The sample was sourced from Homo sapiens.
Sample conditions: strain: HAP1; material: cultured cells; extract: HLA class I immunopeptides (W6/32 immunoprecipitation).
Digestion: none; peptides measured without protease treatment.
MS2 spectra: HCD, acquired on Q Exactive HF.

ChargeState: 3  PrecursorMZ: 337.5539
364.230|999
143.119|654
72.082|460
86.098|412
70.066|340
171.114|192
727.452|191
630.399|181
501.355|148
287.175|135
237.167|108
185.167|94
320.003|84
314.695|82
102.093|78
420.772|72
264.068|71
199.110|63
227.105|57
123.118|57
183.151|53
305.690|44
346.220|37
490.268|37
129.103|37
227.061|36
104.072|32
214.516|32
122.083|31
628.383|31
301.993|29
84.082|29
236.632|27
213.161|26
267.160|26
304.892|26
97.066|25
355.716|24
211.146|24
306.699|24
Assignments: 501.355 (y4), 630.399 (y5 +E), 727.452 (y6 +P), 364.230 (y6^2), 420.772 (y7^2 +L), 171.114 (b2 +AV), 306.699 (y5-18^2), 355.716 (y6-17^2), 143.119 (a2), 183.151 (internal LP-28), 185.167 (internal VL-28), 199.110 (internal PE-28), 211.146 (internal LP), 213.161 (internal VL), 227.105 (internal PE), 70.066 (P immonium), 72.082 (V immonium), 84.082 (K-17 immonium), 86.098 (L/I immonium)
Candidates:
1) AVLPEVRKV (confidence 0.99)
PTMs: none | Formula: C46H83N13O12 | Intensity explained: 79% | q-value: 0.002 | From protein: Arylsulfatase G (ARSG, Q96EG1) | Measured neutral mass: 1009.640 Da | Residues whose order the peaks leave open: A1-V2, V6-V9